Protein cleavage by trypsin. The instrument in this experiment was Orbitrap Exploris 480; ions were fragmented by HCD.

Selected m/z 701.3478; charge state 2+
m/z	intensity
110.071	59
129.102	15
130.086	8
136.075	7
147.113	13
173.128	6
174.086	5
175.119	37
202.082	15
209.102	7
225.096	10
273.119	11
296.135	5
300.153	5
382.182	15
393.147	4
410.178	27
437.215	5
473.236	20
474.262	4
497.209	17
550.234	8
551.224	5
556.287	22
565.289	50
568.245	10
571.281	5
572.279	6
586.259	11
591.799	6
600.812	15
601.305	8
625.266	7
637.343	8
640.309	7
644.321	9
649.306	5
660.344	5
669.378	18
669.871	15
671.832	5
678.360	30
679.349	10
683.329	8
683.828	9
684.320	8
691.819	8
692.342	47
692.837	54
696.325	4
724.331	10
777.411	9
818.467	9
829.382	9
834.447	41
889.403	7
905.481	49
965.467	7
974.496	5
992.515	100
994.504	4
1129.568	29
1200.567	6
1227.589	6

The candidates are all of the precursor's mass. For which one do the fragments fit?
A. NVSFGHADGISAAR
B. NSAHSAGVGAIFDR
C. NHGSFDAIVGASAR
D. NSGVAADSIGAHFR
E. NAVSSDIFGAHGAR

Chosen: B (NSAHSAGVGAIFDR). b and y ions matched: 3 for A, 20 for B, 3 for C, 5 for D and 3 for E.

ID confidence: 0.99
Peak identities:
m/z 110.071: immonium H
m/z 174.086: a2
m/z 175.119: y1
m/z 202.082: b2
m/z 209.102: int(AH)
m/z 225.096: int(HS)
m/z 273.119: b3
m/z 296.135: int(SAH)
m/z 382.182: b9-H2O^2
m/z 393.147: b4-NH3
m/z 410.178: b4
m/z 437.215: y3
m/z 497.209: b5
m/z 550.234: b6-H2O
m/z 551.224: b6-NH3
m/z 556.287: y11-H2O^2
m/z 565.289: y11^2
m/z 568.245: b6
m/z 591.799: y12-H2O^2
m/z 600.812: y12^2
m/z 625.266: b7
m/z 644.321: y13^2
m/z 660.344: y6-H2O
m/z 678.360: y6
m/z 692.342: precursor-H2O^2
m/z 692.837: precursor-NH3^2
m/z 724.331: b8
m/z 777.411: y7
m/z 834.447: y8
m/z 905.481: y9
m/z 965.467: b11
m/z 974.496: y10-H2O
m/z 992.515: y10
m/z 1129.568: y11
m/z 1227.589: b13